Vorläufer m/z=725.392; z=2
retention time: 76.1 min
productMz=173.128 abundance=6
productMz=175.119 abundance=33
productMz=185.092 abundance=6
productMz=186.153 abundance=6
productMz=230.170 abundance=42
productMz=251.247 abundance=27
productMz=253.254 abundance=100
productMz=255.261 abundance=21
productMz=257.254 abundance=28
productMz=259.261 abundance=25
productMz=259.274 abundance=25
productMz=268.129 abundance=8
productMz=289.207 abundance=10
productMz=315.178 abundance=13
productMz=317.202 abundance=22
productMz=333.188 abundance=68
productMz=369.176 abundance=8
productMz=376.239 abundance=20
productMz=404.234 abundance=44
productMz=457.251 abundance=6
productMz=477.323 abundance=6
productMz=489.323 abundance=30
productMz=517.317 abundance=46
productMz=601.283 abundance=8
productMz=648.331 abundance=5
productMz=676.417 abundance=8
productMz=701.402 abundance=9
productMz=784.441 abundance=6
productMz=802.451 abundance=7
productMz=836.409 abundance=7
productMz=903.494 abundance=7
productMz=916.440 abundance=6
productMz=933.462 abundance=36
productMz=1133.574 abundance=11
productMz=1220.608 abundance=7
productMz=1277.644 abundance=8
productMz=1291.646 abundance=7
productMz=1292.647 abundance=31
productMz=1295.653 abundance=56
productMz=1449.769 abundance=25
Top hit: (+229.16)-SSLPSTTVDSAR
Probability correct: 0.99
Modified residues: a TMT 6/10/11-plex tag on the N-terminus; Theoretical neutral mass: 1448.7674 Da; Backbone bonds with an ion: 9 of 11; Precursor neutral mass: 1448.769 Da
Identified fragments:
y1	175.119
y3	333.188
y6	648.331
y8	836.409
y9	933.462
y11	1133.574
b1	317.202
b2	404.234
b3	517.317
b5	701.402
b6	802.451
b7	903.494
y3-H2O	315.178
y9-NH3	916.440
b6-H2O	784.441
a1	289.207
a2	376.239
a3	489.323
precursor	1449.769
int(PS)	185.092
int(PSTTVD)	601.283
whole tag	230.170

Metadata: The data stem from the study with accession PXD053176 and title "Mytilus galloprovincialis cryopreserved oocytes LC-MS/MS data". Species sampled: Mytilus galloprovincialis. Conditions of this sample: material: oocytes; multiplexed conditions: seawater control, DMSO 1.5 M, ethylene glycol 1.5 M, each cryoprotectant with flash freezing or monitored slow freezing; fraction: 3. Proteolysis was carried out with trypsin. The instrument was LTQ Orbitrap Elite.